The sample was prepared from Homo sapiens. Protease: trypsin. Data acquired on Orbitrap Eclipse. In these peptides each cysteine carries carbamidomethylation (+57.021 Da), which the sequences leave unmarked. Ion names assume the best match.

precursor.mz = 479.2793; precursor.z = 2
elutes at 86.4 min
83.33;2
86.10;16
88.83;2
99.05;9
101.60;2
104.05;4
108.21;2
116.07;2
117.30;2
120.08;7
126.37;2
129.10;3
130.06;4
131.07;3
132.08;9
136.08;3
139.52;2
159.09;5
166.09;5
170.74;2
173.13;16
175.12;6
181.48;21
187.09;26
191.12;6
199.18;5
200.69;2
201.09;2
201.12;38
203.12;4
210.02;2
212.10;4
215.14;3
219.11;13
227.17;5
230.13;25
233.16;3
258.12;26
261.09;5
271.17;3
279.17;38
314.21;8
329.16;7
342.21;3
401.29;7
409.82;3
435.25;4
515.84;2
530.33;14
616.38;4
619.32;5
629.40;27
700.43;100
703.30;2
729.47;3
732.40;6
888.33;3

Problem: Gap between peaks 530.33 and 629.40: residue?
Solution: Gap: 99.07 | Match: valine (V) | Residue mass: 99.07

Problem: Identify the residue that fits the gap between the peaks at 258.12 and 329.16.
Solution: The match is alanine (A): gap 71.04, residue mass 71.04.

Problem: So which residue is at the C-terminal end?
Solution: Arginine [R].

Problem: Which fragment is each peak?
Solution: y1 175.12, y3 401.29, y4 530.33, y5 629.40, y6 700.43, b2 258.12, b3 329.16, y2-NH3 271.17, y6-NH3++ 342.21, y7-NH3++ 435.25, a2 230.13, LI-CO internal 199.18, LI internal 227.17, immonium L/I 86.10, immonium W 159.09

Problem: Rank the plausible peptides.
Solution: AWAVELIR
ID confidence: confident
Alternatives: nothing close